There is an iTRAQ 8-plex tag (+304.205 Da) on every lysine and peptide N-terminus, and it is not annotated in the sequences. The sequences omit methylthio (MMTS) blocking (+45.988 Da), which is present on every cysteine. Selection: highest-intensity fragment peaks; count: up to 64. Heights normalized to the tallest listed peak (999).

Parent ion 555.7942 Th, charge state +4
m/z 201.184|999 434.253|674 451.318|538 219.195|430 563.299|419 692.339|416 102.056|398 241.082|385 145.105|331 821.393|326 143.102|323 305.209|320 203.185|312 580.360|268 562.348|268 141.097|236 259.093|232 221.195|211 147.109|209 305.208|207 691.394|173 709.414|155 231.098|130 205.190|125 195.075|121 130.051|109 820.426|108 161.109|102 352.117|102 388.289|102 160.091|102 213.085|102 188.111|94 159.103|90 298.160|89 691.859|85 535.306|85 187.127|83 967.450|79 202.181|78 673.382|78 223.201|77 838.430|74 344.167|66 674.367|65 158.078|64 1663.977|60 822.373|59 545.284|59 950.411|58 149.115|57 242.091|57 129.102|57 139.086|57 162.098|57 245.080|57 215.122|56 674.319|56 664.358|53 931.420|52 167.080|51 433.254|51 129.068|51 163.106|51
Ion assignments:
imm(E)	102.056
b1	434.253
y1	451.318
a2	535.306
b2-H2O	545.284
y2-H2O	562.348
b2	563.299
y2	580.360
a3	664.358
b3-H2O	674.319
y3-H2O	691.394
b6++	691.859
b3	692.339
y3	709.414
y4-H2O	820.426
b4	821.393
y4	838.430
b5	950.411
Top hit: EEEEEKEEEK
Confidence: confident, 99%
Monoisotopic mass: 2219.1573 Da
Intensity explained: 38%
Bond coverage: 9 of 9
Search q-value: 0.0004
Protein: Calnexin (CANX, P27824)
Protein positions: 526-535
Precursor neutral mass: 2219.148 Da

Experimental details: The sample comes from Homo sapiens. Sample details: strain: Calu-3; material: cells. The digesting enzyme was trypsin. What were the spectra measured on? TripleTOF 5600.